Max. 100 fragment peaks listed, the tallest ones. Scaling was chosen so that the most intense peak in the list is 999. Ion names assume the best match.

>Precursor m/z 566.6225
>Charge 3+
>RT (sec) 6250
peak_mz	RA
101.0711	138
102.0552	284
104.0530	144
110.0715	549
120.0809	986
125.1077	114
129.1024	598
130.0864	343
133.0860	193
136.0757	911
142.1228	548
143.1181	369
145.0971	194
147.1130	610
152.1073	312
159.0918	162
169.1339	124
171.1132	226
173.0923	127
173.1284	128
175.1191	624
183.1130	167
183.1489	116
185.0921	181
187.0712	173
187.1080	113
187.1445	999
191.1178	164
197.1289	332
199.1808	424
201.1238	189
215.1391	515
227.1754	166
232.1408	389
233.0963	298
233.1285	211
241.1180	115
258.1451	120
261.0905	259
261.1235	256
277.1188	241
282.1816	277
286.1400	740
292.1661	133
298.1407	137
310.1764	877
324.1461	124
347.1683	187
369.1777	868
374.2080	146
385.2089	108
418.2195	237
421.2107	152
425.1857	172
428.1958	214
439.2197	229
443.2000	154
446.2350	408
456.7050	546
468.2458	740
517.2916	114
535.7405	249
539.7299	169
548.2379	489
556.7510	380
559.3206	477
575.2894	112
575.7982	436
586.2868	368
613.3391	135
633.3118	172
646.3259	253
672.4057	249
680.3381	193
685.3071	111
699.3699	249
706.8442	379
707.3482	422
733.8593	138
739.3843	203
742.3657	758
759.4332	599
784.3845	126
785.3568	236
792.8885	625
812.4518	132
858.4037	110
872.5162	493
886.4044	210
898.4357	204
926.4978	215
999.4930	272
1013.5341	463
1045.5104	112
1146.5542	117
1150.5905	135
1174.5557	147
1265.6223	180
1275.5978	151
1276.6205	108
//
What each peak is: 102.0552: E immonium, 110.0715: H immonium, 120.0809: F immonium, 129.1024: y1-H2O, 130.0864: y1-NH3, 136.0757: Y immonium, 147.1130: y1, 187.1445: a2, 197.1289: b2-H2O, 215.1391: b2, 292.1661: y2-H2O, 310.1764: y2, 421.2107: y3-H2O, 439.2197: y3, 575.7982: y9 2+, 586.2868: y4, 633.3118: y10 2+, 699.3699: y5, 706.8442: y11 2+, 707.3482: y11 2+ isotope, 742.3657: y12 2+, 792.8885: y13 2+, 812.4518: y6, 886.4044: b8, 926.4978: y7, 999.4930: b9, 1013.5341: y8, 1150.5905: y9, 1265.6223: y10
Leading candidate: LTAFDHSNLLFEYK
Reliability: 99%
Other possibilities: none close
Elemental formula: C80H116N18O23
Error: -0.2 ppm
Cleavages seen: 13 of 13

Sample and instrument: Recorded for this sample: organism: Phelipanche ramosa; material: seeds. The peptides come from proteins digested with trypsin. The instrument was Orbitrap Exploris 240, and the fragmentation method was HCD.